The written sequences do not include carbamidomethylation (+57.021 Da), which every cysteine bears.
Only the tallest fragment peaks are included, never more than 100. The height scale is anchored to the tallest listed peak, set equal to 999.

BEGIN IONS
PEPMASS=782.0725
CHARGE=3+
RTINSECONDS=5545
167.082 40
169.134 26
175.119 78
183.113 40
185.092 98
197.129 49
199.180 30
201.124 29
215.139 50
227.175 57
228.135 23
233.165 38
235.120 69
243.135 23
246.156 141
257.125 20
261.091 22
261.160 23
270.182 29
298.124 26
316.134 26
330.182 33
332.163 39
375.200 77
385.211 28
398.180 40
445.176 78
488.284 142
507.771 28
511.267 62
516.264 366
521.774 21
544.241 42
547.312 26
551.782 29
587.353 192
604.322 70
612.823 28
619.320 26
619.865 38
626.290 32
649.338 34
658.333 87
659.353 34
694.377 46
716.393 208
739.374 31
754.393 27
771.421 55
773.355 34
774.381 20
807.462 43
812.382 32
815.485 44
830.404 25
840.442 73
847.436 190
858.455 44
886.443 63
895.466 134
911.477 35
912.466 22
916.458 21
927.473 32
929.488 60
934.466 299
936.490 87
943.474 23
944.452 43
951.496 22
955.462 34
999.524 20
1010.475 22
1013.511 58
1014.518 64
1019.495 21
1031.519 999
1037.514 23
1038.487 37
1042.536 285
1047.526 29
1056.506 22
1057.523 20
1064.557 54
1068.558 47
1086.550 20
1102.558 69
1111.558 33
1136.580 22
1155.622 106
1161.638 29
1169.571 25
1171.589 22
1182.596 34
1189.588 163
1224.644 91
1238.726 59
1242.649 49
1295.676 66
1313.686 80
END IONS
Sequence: GVLDPHYLFISAPSMEVLEAR (0.99)
PTMs: none
Elemental formula: C107H166N26O31S
Calculated monoisotopic mass: 2343.1933 Da
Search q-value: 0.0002
Source protein: guanylate kinase (Esi_0182_0008, D8LGX2)
Organism: Ectocarpus siliculosus
Residues the ladder does not order: G1-L3, P5-H6, Y7-L8
Ions assigned: 167.082 internal-PS-H2O, 175.119 y1, 183.113 internal-IS-H2O, 185.092 internal-PS, 201.124 internal-IS, 215.139 internal-LE-CO, 233.165 internal-LF-CO, 235.120 internal-PH, 243.135 internal-LE, 246.156 y2, 261.091 internal-ME, 261.160 internal-LF, 270.182 b3, 298.124 internal-PSM-H2O, 316.134 internal-PSM, 375.200 y3, 385.211 b4, 398.180 internal-PHY, 445.176 internal-PSME, 488.284 y4, 511.267 internal-PHYL, 516.264 y9^2, 521.774 b9^2, 544.241 internal-PSMEV, 551.782 y10^2, 587.353 y5, 612.823 b11-H2O^2, 619.320 b6, 658.333 internal-PHYLF, 716.393 y6, 771.421 internal-PHYLFI, 830.404 y7-NH3, 847.436 y7, 895.466 b8, 916.458 y8-H2O, 934.466 y8, 1013.511 y9-H2O, 1014.518 y9-H2O M+1, 1031.519 y9, 1042.536 b9, 1102.558 y10, 1155.622 b10, 1171.589 y11-H2O, 1189.588 y11, 1224.644 b11-H2O, 1242.649 b11, 1295.676 b12-H2O, 1313.686 b12

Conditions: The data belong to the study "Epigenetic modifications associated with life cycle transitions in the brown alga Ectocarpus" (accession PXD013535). Sample: Ectocarpus siliculosus. The sample: strain: Ec32; material: histones from isolated nuclei; extract: acid-extracted histones, SDS-PAGE gel band, protease digest. The protease here was trypsin. Instrument and fragmentation method: Q Exactive HF-X, HCD.